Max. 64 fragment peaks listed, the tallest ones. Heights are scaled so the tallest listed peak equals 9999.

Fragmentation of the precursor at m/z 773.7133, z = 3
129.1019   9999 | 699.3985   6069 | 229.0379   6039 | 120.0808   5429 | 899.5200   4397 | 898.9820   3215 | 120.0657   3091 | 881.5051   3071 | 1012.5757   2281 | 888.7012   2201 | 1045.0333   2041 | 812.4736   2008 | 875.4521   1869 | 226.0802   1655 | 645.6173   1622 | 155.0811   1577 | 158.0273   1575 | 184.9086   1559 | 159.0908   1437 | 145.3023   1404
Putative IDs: {"KDALLSALSIQNYHLEC(cam)NET": "90%"}
Modifications: carbamidomethylation on C17 | Calculated monoisotopic mass: 2318.1213 Da | Intensity explained: 32% | Backbone bonds with an ion: 4 of 19 | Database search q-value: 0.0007 | Organism: Homo sapiens | Order taken from the database: K1-A7, L8-S9, I10-E16, C17-E19
Explained peaks:
b7	699.40
b9	899.52
b16++	898.98
y1	120.07
b9-H2O	881.51

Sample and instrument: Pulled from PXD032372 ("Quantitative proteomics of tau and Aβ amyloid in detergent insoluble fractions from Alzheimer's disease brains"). Source organism: Homo sapiens. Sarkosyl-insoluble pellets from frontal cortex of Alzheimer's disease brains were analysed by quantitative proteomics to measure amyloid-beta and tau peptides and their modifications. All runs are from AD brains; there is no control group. The sample: material: frontal cortex; clinical group: Alzheimer's disease. Proteolytic enzyme: Lys-N. Instrument: Orbitrap Eclipse, HCD.